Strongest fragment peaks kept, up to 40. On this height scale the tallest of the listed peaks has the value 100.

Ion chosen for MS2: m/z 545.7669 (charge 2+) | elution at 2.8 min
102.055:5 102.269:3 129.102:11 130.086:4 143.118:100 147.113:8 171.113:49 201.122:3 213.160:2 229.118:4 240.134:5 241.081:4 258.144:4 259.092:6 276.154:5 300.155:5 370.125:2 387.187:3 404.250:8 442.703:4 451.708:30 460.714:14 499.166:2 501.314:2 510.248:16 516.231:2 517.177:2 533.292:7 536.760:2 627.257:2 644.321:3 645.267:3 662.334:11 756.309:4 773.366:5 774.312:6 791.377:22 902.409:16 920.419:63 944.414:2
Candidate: AVEEEEKEK, probability 0.99
Modified residues: none; Calculated mass: 1089.5190 Da; Precursor error: +0.2 ppm; Explained intensity: 92%; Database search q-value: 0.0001
Marked peaks: 102.055 [immonium E], 129.102 [y1-H2O], 130.086 [y1-NH3], 143.118 [a2], 147.113 [y1], 171.113 [b2], 201.122 [internal VE-CO], 229.118 [internal VE], 241.081 [internal EE-H2O], 258.144 [y2-H2O], 259.092 [internal EE], 276.154 [y2], 300.155 [b3], 387.187 [y6-H2O(2+)], 404.250 [y3], 451.708 [y7-H2O(2+)], 460.714 [y7(2+)], 510.248 [y8(2+)], 516.231 [internal EEEK], 517.177 [internal EEEE], 533.292 [y4], 536.760 [p-H2O(2+)], 644.321 [y5-H2O], 662.334 [y5], 773.366 [y6-H2O], 791.377 [y6], 902.409 [y7-H2O], 920.419 [y7], 944.414 [b8]

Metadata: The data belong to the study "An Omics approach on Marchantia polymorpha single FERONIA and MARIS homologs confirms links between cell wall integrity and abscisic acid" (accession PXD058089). Origin (species): Marchantia polymorpha. Recorded for this sample: run type: fraction series; material: thallus with rhizoids; pooled conditions: Tak-1, Tak-2, Mpfer-1, Mpmri-1; extract: strong cation exchange fractionation; fraction: SCX fraction 5. The protein sample was treated with trypsin for digestion. Mass spectrometer: Q Exactive Plus. Fragmentation method: HCD.